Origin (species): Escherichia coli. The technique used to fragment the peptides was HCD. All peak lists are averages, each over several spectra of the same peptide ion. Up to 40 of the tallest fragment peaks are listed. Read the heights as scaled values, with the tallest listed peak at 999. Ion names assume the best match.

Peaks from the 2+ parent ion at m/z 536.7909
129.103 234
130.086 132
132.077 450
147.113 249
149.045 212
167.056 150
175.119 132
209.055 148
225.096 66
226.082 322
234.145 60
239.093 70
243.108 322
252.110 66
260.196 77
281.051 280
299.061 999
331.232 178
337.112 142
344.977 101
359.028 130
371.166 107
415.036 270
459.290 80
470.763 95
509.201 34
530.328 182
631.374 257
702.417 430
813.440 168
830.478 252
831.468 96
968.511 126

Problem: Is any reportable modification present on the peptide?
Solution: Modifications to report: none.

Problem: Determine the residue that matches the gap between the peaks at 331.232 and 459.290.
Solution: Observed difference: 128.058. Matching residue: glutamine (Q). Residue mass: 128.059.

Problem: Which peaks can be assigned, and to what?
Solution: {"702.417": "y7", "226.082": "b2-NH3", "243.108": "b2", "631.374": "y6", "830.478": "y8", "147.113": "y1", "129.103": "y1-H2O", "530.328": "y5", "331.232": "y3", "813.440": "y8-NH3", "130.086": "y1-NH3", "371.166": "b3", "831.468": "y8 M+1", "470.763": "y9-H2O^2", "459.290": "y4", "260.196": "y2", "225.096": "b2-H2O"}

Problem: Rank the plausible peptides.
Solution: NQQATAQALK
Est. probability: 99%

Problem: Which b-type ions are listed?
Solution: b2 and b3.

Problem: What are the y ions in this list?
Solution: y1, y2, y3, y4, y5, y6, y7 and y8.